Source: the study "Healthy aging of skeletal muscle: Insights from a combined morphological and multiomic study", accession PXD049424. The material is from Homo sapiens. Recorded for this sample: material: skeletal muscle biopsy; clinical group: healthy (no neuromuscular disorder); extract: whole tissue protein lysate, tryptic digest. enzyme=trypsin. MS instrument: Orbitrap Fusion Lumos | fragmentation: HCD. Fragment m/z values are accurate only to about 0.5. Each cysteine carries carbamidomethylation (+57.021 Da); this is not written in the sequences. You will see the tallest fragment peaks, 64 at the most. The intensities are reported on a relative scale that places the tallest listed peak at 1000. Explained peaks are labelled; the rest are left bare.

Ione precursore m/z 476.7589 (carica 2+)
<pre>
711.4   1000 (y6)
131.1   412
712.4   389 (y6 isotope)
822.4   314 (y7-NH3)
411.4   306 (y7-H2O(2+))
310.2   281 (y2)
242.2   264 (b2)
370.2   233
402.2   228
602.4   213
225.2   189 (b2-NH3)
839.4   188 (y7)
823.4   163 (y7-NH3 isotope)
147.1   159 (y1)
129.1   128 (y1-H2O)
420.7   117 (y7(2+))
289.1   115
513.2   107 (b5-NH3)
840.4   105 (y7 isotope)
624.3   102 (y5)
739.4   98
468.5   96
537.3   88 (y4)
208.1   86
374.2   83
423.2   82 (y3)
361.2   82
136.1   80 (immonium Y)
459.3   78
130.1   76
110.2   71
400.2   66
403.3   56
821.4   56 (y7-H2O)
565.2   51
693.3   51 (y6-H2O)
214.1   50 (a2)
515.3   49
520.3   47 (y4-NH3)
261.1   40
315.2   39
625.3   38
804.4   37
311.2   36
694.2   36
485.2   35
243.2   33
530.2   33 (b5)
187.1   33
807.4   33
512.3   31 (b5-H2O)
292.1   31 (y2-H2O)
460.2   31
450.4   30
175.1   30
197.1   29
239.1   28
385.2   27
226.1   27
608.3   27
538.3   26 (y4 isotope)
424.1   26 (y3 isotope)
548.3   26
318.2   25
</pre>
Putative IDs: {"LQSSNLYK": "near certain"}
Explained intensity: 62% | Cleavages seen: 7 of 7 | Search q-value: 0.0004 | Protein's organism: Homo sapiens | Precursor neutral mass: 951.503 Da